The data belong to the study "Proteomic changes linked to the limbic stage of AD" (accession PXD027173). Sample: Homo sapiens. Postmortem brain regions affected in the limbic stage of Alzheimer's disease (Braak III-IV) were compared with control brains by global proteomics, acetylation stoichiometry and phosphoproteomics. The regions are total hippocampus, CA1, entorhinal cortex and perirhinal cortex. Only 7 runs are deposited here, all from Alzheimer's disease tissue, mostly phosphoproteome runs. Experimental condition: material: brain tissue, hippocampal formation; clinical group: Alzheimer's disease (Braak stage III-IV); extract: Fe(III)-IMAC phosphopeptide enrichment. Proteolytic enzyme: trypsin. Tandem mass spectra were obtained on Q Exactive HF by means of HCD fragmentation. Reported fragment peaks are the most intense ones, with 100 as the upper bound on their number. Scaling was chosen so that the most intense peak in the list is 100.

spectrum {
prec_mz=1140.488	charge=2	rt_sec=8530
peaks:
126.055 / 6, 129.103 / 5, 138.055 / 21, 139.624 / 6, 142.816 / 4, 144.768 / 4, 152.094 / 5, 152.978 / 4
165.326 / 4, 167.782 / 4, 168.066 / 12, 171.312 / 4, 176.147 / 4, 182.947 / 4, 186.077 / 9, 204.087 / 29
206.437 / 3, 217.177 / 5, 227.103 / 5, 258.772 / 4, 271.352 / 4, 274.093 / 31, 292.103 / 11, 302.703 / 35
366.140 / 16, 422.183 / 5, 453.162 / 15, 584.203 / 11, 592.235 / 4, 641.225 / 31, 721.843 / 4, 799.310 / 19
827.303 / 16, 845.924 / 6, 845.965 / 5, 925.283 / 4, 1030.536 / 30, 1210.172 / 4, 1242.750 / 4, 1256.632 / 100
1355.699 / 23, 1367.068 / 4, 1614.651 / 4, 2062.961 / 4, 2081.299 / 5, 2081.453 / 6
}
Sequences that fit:
1. [Acetyl]-S[Phospho]DPEMGWVPEPPTMTLGASR (good)
Monoisotopic mass: 2278.9640 Da
Matched intensity: 43%
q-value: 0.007
Order not shown by the fragments: S1-W7, P9-E10, P11-R20
Annotation:
mz,ion
1030.536,y10
1256.632,y12 +PE
1355.699,y13 +V
925.283,b7
453.162,b4-H3PO4
584.203,b5-H3PO4
641.225,b6-H3PO4
827.303,b7-H3PO4
227.103,int. PE